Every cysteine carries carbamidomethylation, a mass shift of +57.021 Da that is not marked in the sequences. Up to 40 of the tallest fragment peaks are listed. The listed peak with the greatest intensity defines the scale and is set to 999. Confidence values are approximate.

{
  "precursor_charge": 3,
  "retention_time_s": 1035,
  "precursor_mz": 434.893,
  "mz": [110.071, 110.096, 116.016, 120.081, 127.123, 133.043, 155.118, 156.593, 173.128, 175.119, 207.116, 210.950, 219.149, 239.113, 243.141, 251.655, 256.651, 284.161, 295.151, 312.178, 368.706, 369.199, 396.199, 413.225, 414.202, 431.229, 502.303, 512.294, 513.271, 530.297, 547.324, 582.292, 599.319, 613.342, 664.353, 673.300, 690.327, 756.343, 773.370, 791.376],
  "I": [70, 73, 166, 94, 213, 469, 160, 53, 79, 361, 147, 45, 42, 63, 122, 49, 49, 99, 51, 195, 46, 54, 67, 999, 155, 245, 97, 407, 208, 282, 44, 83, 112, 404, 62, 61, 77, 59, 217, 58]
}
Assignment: [Delta:H(2)C(2)]-KEFVCTVTHR
Est. probability: 0.90
Other possibilities: none
Intensity explained: 84%
Cleavages seen: 9 of 9
Protein match: Immunoglobulin heavy constant mu (Ighm, P01872)
Species: Mus musculus
Residues whose order the peaks leave open: none
Marked peaks:
110.071: imm(H)
120.081: imm(F)
127.123: a1
133.043: imm(C(cam))
155.118: b1
156.593: y2²⁺
175.119: y1
207.116: y3²⁺
239.113: internal TH
256.651: y4²⁺
284.161: b2
295.151: y2-NH3
312.178: y2
413.225: y3
414.202: b3-NH3
431.229: b3
502.303: a4
512.294: y4
513.271: b4-NH3
530.297: b4
613.342: y5
673.300: b5-NH3
690.327: b5
756.343: y6-NH3
773.370: y6
791.376: b6

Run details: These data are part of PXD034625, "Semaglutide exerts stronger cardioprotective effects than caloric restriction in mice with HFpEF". Organism of origin: Mus musculus. Digestion: trypsin. The method of fragmentation was HCD.